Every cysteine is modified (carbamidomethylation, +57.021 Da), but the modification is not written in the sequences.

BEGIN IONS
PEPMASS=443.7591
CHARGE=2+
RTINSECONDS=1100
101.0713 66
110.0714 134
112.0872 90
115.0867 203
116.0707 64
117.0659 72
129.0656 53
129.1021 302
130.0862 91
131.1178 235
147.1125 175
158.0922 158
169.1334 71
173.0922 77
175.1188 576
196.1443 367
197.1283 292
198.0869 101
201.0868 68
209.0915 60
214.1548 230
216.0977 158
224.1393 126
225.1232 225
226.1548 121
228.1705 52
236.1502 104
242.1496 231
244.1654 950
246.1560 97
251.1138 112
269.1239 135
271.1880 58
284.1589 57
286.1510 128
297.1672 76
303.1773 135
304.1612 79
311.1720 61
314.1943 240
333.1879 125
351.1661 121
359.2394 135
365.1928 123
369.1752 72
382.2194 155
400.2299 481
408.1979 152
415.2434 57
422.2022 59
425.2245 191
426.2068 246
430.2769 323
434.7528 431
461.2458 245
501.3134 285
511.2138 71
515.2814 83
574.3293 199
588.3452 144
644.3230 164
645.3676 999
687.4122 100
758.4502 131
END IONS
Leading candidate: QLGSAALAR [almost certain, 99%]
Modified residues: none
Elemental formula: C37H67N13O12
Monoisotopic mass: 885.5032 Da
Precursor mass error: +0.5 ppm
Matched intensity: 39%
Bond coverage: 8 of 8
Source protein: ADP-ribosylation factor GTPase-activating protein 2 (ARFGAP2, Q8N6H7)
Position in protein: 120-128
Stretches of unproven order: none
Identified fragments: y7 (645.3676) | y1 (175.1188) | parent-H2O^2 (434.7528) | y4 (430.2769) | y5 (501.3134) | b2 (242.1496) | a2 (214.1548) | b2-NH3 (225.1232) | y1-NH3 (158.0922) | int. GSA (216.0977) | y6 (588.3452) | y3 (359.2394) | y8 (758.4502) | b2-H2O (224.1393) | int. GSA-H2O (198.0869) | y2 (246.1560) | Imm-R-NH3 (112.0872) | b4-NH3 (369.1752) | a1 (101.0713)
Probably mixed in: EALLQASR, 2+, precursor 444.25. Ions: b2 (201.0868) | y3 (333.1879) | y4 (461.2458) | y5 (574.3293) | y6 (687.4122)

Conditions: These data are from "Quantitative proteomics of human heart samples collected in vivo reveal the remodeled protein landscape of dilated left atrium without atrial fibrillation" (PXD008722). The analysed material came from Homo sapiens. Sample conditions: material: right atrium biopsy; clinical group: mitral valve regurgitation; fraction: 6. Digest: trypsin. Tandem mass spectra were obtained on Q Exactive by means of HCD fragmentation.